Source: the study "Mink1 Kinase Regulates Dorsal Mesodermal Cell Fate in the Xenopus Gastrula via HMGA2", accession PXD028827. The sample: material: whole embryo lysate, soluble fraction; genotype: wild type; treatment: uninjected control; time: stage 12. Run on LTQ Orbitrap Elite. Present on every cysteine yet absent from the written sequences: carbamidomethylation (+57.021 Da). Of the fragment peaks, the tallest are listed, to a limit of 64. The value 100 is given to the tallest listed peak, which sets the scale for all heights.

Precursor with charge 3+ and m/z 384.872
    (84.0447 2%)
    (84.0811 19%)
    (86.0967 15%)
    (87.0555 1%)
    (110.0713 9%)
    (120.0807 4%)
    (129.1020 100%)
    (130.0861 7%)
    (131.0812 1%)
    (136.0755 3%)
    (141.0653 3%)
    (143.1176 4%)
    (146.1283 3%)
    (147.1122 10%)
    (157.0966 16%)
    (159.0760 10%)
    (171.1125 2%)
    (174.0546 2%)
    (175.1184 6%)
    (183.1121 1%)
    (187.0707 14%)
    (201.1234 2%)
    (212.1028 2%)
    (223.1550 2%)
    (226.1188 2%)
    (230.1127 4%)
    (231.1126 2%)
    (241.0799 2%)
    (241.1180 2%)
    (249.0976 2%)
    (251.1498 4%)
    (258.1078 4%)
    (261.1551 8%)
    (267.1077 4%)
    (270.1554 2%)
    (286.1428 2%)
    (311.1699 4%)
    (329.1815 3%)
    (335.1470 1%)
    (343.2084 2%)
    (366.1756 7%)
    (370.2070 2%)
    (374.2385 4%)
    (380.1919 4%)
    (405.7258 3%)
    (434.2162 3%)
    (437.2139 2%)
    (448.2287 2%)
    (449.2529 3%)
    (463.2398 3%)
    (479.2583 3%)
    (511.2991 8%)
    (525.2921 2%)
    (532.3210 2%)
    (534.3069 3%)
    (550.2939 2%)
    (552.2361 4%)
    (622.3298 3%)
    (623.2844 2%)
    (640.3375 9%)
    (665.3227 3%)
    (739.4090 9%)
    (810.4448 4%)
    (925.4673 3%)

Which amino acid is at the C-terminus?
K, that is, lysine.

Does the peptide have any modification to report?
Yes, the following: deamidation on N4.

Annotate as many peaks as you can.
y1	147.1122
y2	261.1551
y2^2	131.0812
y3	374.2385
y4	511.2991
y5	640.3375
y6	739.4090
y6^2	370.2070
y7	810.4448
y7^2	405.7258
y8	925.4673
y8^2	463.2398
b2	157.0966
y1-17	130.0861
y5-18	622.3298
a2	129.1020
int. VA-28	143.1176
int. AN(deam)-28	159.0760
int. VA	171.1125
int. AN(deam)	187.0707
int. HI-28	223.1550
int. EH-18	249.0976
int. HI	251.1498
int. AN(deam)A	258.1078
int. EH	267.1077
int. VAN(deam)	286.1428
int. VEH	366.1756
int. EHI	380.1919
int. AVEH	437.2139
int. VEHI	479.2583
imm E-18	84.0447
imm K-17	84.0811
imm L/I	86.0967
imm N	87.0555
imm H	110.0713

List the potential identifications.
GVAN(deam)AVEHINK, confident

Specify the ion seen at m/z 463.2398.
The ion observed at m/z 463.2398 is y8^2. It represents the last 8 residues (NAVEHINK), charge 2+.

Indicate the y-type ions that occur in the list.
y1, y2, y3, y4, y5, y6, y7 and y8.